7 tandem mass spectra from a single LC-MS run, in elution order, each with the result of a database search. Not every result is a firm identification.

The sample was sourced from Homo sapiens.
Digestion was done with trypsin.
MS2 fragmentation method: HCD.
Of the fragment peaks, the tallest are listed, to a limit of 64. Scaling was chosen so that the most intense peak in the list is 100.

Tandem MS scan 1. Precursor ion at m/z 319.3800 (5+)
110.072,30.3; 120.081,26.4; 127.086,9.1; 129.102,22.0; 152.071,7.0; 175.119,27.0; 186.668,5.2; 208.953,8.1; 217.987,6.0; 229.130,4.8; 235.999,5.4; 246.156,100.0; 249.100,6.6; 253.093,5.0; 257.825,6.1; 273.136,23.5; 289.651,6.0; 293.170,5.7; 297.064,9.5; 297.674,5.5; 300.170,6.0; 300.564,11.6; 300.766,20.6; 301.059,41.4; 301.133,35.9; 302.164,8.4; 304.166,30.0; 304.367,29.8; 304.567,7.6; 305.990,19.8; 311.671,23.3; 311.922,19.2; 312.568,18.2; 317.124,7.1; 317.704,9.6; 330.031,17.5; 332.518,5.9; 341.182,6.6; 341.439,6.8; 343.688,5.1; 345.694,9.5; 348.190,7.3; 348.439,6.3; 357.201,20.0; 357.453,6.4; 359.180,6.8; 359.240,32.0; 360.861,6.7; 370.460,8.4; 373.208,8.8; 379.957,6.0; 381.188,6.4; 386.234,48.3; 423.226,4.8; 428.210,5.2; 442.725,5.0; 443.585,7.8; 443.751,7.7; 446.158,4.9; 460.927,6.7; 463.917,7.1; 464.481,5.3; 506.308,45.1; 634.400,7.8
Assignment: NVHEVKDHKFIAR (0.99)
Modified residues: none | Elemental formula: C71H113N23O19 | Precursor mass error: +3.3 ppm | Explained intensity: 38% | Organism: Homo sapiens | Stretches of unproven order: N1-K6
Peaks accounted for:
mz,ion
110.072,H immonium
120.081,F immonium
175.119,y1
229.130,y2-NH3
246.156,y2
257.825,y6^3+
317.704,y5^2+
359.240,y3
381.188,internal-KDH
386.234,y6^2+
443.751,y7^2+
506.308,y4
634.400,y5

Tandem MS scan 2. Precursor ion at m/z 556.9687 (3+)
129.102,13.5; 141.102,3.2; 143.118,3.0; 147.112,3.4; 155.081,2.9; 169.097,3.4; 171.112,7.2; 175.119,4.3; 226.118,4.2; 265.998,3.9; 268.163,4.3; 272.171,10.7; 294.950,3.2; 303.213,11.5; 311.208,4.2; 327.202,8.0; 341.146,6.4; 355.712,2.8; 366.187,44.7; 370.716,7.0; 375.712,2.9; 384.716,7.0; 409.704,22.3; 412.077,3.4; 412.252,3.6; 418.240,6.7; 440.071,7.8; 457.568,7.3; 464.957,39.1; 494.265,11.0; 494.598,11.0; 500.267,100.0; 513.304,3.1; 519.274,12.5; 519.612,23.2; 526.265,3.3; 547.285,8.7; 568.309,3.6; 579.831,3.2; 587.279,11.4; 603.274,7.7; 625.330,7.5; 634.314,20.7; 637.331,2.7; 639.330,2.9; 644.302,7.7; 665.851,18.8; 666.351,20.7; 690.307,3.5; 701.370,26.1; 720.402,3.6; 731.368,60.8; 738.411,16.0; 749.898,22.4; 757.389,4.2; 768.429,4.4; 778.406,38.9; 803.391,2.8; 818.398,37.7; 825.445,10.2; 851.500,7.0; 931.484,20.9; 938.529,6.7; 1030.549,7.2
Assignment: LGPAGN(+0.98)KVISPSEDRK (0.99)
Modified residues: deamidation on N6 | Elemental formula: C71H121N21O25 | Precursor mass error: +0.0 ppm | Explained intensity: 74% | Organism: Homo sapiens | Stretches of unproven order: G5-N6
Peaks accounted for:
mz,ion
129.102,y1-H2O
141.102,internal-PA-CO
143.118,a2
147.112,y1
155.081,internal-GP
169.097,internal-PA
171.112,b2
226.118,internal-GPA
268.163,b3
303.213,y2
341.146,internal-PAGN(+0.98)
366.187,y6^2+
409.704,y7^2+
418.240,y3
500.267,y14^3+
519.274,y15^3+
519.612,y15^3+ iso1
547.285,y4
568.309,internal-PAGN(+0.98)KV
579.831,y10^2+
634.314,y5
665.851,y12^2+
666.351,y12^2+ iso1
701.370,y13^2+
720.402,b8-H2O
731.368,y6
738.411,b8
749.898,y14^2+
778.406,y15^2+
818.398,y7
851.500,b9
931.484,y8
938.529,b10
1030.549,y9

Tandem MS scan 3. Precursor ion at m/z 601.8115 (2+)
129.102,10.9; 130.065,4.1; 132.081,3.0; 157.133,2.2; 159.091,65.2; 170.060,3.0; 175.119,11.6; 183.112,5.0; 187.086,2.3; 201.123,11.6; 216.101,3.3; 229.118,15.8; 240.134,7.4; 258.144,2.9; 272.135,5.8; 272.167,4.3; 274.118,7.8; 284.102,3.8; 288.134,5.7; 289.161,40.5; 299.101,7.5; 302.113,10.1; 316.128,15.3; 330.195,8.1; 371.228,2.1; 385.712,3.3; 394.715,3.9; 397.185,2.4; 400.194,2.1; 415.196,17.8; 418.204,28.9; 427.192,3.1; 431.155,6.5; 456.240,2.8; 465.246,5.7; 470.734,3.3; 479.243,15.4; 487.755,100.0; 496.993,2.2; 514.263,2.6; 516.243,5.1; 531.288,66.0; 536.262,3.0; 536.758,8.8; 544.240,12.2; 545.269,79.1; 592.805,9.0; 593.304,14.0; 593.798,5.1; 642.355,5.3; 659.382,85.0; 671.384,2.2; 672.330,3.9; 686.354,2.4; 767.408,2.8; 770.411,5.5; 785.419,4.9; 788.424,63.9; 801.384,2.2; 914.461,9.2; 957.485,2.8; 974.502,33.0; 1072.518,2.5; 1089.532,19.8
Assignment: IDWEKLENR (0.99)
Modified residues: none | Elemental formula: C53H83N15O17 | Precursor mass error: -0.6 ppm | Explained intensity: 90% | Organism: Homo sapiens | Stretches of unproven order: none
Peaks accounted for:
mz,ion
159.091,W immonium
175.119,y1
201.123,a2
229.118,b2
240.134,internal-EK-H2O
258.144,internal-EK
272.135,y2-NH3
274.118,internal-DW-CO
288.134,internal-WE-CO
289.161,y2
302.113,internal-DW
316.128,internal-WE
330.195,y5^2+
371.228,internal-EKL
385.712,y6-H2O^2+
394.715,y6^2+
397.185,b3-H2O
400.194,y3-H2O
415.196,b3
418.204,y3
431.155,internal-DWE
479.243,y7-NH3^2+
487.755,y7^2+
514.263,y4-NH3
516.243,a4
531.288,y4
536.262,y8-H2O^2+
536.758,y8-NH3^2+
544.240,b4
545.269,y8^2+
592.805,prec-H2O^2+
642.355,y5-NH3
659.382,y5
672.330,b5
767.408,b6-H2O
770.411,y6-H2O
785.419,b6
788.424,y6
914.461,b7
957.485,y7-NH3
974.502,y7
1089.532,y8

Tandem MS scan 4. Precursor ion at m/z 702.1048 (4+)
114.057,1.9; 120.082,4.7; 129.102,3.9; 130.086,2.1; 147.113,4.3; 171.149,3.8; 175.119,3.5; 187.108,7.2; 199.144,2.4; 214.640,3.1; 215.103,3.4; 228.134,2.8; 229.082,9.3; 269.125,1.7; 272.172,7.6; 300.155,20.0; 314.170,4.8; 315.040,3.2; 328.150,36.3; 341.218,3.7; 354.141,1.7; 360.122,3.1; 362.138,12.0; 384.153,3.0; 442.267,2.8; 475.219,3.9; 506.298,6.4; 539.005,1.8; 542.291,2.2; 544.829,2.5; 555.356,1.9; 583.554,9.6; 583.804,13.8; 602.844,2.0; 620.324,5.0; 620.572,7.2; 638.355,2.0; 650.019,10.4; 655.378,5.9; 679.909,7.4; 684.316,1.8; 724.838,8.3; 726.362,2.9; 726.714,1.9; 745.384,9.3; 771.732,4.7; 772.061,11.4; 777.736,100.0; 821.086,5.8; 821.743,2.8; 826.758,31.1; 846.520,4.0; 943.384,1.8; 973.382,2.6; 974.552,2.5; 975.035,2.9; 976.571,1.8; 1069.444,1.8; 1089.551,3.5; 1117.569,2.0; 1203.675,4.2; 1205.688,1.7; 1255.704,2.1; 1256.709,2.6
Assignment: (+42.01)-ADVFPGNDSTASQDVANRFARKGALR (0.90)
Modified residues: acetylation on the N-terminus | Elemental formula: C119H189N39O40 | Precursor mass error: -1.9 ppm | Explained intensity: 60% | Organism: Homo sapiens | Stretches of unproven order: G6-D8, S9-D14, V15-L25
Peaks accounted for:
mz,ion
114.057,b1
120.082,F immonium
175.119,y1
187.108,internal-DV-CO
215.103,internal-DV
229.082,b2
269.125,internal-PGN
300.155,a3
328.150,b3
384.153,internal-PGND
475.219,b4
620.324,y23^4+
620.572,y23^4+ iso1
650.019,y18^3+
679.909,y12^2+
745.384,y21^3+
777.736,y22^3+
826.758,y23^3+
1117.569,y21^2+

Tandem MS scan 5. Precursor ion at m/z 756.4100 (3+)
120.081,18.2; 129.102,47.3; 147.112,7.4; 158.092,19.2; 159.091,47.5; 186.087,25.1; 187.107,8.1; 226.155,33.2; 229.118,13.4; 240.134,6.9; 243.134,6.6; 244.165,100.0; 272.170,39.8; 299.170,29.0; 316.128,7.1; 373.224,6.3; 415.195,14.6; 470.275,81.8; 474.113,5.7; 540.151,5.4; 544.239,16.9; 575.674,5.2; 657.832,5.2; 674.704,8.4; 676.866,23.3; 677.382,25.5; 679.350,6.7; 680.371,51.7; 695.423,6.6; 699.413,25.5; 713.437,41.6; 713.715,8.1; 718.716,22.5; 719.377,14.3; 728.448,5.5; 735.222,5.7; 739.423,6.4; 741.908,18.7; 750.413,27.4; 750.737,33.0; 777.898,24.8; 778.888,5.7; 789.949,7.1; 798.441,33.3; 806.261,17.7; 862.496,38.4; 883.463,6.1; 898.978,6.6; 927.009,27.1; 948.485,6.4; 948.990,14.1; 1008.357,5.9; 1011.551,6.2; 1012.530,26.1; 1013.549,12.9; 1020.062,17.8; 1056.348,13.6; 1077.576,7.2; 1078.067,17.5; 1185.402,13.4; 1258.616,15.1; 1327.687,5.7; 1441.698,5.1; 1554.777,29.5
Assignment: IDWEKLENREIQPPFKPK (0.99)
Modified residues: none | Elemental formula: C105H163N27O29 | Precursor mass error: -1.2 ppm | Explained intensity: 68% | Organism: Homo sapiens | Stretches of unproven order: N8-Q12, P13-F15
Peaks accounted for:
mz,ion
120.081,F immonium
129.102,y1-H2O
147.112,y1
159.091,W immonium
226.155,y2-H2O
229.118,b2
243.134,internal-LE
244.165,y2
316.128,internal-WE
373.224,internal-PFK
415.195,b3
470.275,internal-PPFK
544.239,b4
677.382,y11^2+
680.371,y16^3+
713.437,y6
718.716,y17^3+
741.908,y12^2+
750.413,prec-H2O^3+
750.737,prec-NH3^3+
777.898,b12^2+
798.441,y13^2+
862.496,y14^2+
927.009,y15^2+
948.485,b15^2+
948.990,b15^2+ iso1
1011.551,y16-NH3^2+
1012.530,b16^2+
1020.062,y16^2+
1077.576,y17^2+
1554.777,b12

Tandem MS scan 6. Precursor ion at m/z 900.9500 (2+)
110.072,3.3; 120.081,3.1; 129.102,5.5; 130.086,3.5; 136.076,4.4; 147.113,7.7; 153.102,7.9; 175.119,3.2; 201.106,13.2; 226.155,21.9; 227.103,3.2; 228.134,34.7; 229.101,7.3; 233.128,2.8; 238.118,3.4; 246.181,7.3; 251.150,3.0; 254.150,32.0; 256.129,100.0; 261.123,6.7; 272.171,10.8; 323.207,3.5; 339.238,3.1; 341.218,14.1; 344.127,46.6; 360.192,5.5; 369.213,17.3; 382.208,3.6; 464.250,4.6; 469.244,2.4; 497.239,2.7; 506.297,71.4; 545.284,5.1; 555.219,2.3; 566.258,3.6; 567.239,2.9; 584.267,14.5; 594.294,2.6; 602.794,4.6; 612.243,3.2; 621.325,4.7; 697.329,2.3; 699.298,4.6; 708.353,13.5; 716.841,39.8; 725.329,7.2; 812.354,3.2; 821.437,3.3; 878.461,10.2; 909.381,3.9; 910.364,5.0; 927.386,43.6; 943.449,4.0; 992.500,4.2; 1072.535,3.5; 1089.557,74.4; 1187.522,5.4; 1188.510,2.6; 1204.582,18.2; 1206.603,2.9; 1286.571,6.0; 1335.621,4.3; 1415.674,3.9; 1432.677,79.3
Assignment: (+42.01)-NLVPMDPNGLSDPYVK (0.80) or (+42.01)-NVLPMDPNGLSDPYVK (0.10)
These differ by one swap of neighbours.
Peaks accounted for for the leading candidate:
mz,ion
129.102,y1-H2O
130.086,y1-NH3
136.076,Y immonium
147.113,y1
201.106,internal-PM-CO
229.101,internal-PM
233.128,internal-PY-CO
246.181,y2
261.123,internal-PY
341.218,a3
344.127,internal-PMD
360.192,internal-PYV
369.213,b3
382.208,internal-PNGL
506.297,y4
545.284,y10^2+
555.219,internal-PMDPN
584.267,internal-PNGLSD
602.794,y11^2+
612.243,internal-PMDPNG
621.325,y5
708.353,y6
716.841,y13^2+
821.437,y7
878.461,y8
992.500,y9
1072.535,y10-NH3
1089.557,y10
1204.582,y11
1335.621,y12
1432.677,y13

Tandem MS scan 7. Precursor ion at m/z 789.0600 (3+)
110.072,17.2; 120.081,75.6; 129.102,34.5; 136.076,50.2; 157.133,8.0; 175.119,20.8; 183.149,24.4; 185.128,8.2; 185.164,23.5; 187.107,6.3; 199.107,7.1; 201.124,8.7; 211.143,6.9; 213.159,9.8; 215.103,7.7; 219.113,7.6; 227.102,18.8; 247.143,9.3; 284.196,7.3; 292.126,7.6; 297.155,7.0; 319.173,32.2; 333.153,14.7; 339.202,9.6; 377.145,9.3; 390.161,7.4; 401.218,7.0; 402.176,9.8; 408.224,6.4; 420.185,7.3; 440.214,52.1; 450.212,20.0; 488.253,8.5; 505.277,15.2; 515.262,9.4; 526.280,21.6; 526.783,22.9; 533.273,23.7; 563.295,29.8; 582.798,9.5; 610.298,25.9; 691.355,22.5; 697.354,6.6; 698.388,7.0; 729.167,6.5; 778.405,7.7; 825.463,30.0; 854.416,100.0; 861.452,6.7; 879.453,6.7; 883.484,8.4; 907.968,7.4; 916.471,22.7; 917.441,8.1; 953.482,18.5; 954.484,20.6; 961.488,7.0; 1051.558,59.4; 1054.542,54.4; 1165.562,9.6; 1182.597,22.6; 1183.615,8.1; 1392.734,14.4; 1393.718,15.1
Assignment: FANSLPINDPLQTVYQLMSGR at M+1 (0.70) or FANSLPIN(+0.98)DPLQTVYQLMSGR (0.20)
A deamidated peptide is hard to tell from a heavier isotope of the unmodified one.
Organism: Homo sapiens
Peaks accounted for for the leading candidate:
mz,ion
120.081,F immonium
136.076,Y immonium
175.119,y1
183.149,internal-LP-CO
201.124,internal-SL
211.143,internal-LP
219.113,b2
292.126,internal-YQ
319.173,y3
333.153,b3
339.202,internal-PLQ
402.176,b4-H2O
420.185,b4
440.214,internal-PIND
450.212,y4
505.277,a5
515.262,b5-H2O
533.273,b5
563.295,y5
582.798,y10-H2O^2+
691.355,y6
854.416,y7
907.968,y16-NH3^2+
916.471,y16^2+
953.482,y8
954.484,b9-H2O
1054.542,y9
1165.562,y10-NH3
1182.597,b11
1392.734,y12
1393.718,b13-H2O